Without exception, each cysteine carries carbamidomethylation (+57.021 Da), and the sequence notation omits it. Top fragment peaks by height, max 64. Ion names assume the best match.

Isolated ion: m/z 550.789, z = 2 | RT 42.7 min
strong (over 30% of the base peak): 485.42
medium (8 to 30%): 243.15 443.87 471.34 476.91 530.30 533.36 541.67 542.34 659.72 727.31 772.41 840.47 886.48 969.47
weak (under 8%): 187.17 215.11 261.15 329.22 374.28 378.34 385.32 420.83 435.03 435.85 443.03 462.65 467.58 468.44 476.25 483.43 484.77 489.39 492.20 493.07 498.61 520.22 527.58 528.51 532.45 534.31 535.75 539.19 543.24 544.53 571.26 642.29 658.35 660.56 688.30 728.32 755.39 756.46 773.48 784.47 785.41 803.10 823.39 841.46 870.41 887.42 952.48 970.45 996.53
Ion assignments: 261.15 y2 +EL, 374.28 y3 +L, 530.30 y4 +R, 658.35 y5 +Q, 772.41 y6 +N, 886.48 y7 +N, 443.87 y7++, 215.11 b2 +DV, 329.22 b3 +N, 571.26 b5 +NQ, 727.31 b6 +R, 840.47 b7 +L, 969.47 b8 +E, 485.42 b8++, 243.15 y2-H2O, 755.39 y6-NH3, 823.39 b7-NH3, 952.48 b8-NH3, 187.17 a2, 541.67 p-H2O++, 728.32 b6 isotope, 756.46 y6-NH3 isotope, 773.48 y6 isotope, 841.46 b7 isotope, 887.42 y7 isotope, 970.45 b8 isotope
Call: DVNNQRLEL (prob. 99%)
PTMs: none
Theoretical neutral mass: 1099.5622 Da
Intensity explained: 62%
Cleavages seen: 7 of 8
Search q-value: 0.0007
Residues whose order the peaks leave open: D1-V2

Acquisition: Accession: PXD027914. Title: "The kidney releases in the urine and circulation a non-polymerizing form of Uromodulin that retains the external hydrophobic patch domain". The sample originates from Homo sapiens. Experimental condition: method: Orbitrap Fusion Lumos, chymotrypsin digest, CID. Proteolysis was carried out with chymotrypsin. Fragmentation technique: CID. MS2 resolution: low (0.5 m/z tolerance).